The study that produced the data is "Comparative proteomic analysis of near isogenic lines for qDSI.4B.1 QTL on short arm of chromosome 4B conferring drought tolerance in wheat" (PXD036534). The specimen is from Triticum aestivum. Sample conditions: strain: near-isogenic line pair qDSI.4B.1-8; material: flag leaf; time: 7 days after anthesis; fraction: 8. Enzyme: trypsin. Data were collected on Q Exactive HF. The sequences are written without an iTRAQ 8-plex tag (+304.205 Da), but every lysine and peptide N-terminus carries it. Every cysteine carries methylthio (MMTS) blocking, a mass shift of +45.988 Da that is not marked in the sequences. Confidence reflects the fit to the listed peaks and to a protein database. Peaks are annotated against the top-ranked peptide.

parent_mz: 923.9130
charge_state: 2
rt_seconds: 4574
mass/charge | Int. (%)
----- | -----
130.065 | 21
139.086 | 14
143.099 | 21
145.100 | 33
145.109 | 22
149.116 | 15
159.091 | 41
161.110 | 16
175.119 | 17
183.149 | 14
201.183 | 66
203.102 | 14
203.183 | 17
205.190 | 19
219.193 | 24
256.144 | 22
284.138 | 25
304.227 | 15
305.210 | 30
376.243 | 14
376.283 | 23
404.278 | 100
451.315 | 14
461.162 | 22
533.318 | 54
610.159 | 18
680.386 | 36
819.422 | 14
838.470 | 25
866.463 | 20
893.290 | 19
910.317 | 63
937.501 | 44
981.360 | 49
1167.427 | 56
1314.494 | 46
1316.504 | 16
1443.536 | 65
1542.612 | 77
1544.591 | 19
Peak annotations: 175.119 = y1 +R; 910.317 = y7; 1167.427 = y9 +WA; 1314.494 = y10 +F; 1443.536 = y11 +E; 404.278 = b1 +V; 533.318 = b2 +E; 680.386 = b3 +F; 866.463 = b4 +W; 937.501 = b5 +A; 461.162 = y4-NH3; 610.159 = y5-NH3; 893.290 = y7-NH3; 376.283 = a1; 838.470 = a4; 256.144 = int. PW-CO; 284.138 = int. PW; 159.091 = imm W; 305.210 = cleaved tag
Ranked matches:
1. VEFWAPWCGPCR (prob. 99%)
Molecular formula: C77[13C]7H119N20[15N]O18S4
Error: -0.8 ppm
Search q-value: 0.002
Neutral mass: 1845.811 Da
Peptide ends: one end was not made by the enzyme
Residues whose order the peaks leave open: P6-C11